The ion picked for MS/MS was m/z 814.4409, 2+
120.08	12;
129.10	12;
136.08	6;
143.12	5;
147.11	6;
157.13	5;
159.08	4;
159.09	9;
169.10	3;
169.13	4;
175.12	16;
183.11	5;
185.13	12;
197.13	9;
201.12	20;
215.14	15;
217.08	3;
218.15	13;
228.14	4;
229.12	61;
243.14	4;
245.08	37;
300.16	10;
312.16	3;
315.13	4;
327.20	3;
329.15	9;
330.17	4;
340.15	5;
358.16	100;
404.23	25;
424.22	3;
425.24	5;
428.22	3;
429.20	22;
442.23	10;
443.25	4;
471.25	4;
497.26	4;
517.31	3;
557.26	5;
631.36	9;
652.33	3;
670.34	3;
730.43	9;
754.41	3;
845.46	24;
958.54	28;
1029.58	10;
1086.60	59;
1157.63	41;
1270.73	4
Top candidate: IDELAGAIDVNLWAK
Assignment confidence: 99%
Chemical formula: C74H118N18O23
Calculated mass: 1626.8617 Da
Intensity explained: 86%
Protein match: L-glyceraldehyde 3-phosphate reductase (mgrA, A0AAJ5SLN0)
Protein positions: 337-351
Precursor neutral mass: 1626.867 Da
Fragment annotation: y1-H2O (129.10); y1 (147.11); internal-LA-CO (157.13); Imm-W (159.09); internal-LA (185.13); a2 (201.12); internal-EL-CO (215.14); internal-DE-CO (217.08); y2 (218.15); internal-NL (228.14); b2 (229.12); internal-EL (243.14); internal-DE (245.08); internal-AID (300.16); internal-VNL (327.20); internal-DVN (329.15); a3 (330.17); b3-H2O (340.15); b3 (358.16); y3 (404.23); internal-DELA (429.20); internal-IDVN (442.23); a4 (443.25); b4 (471.25); y4 (517.31); y5 (631.36); b7-H2O (652.33); b7 (670.34); y6 (730.43); y7 (845.46); y8 (958.54); y9 (1029.58); y10 (1086.60); y11 (1157.63); y12 (1270.73)

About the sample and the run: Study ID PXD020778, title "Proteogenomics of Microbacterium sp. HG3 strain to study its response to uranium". Sample origin: Microbacterium sp. Conditions of this sample: strain: HG3. The digesting enzyme was trypsin. Mass spectrometer: Q Exactive HF.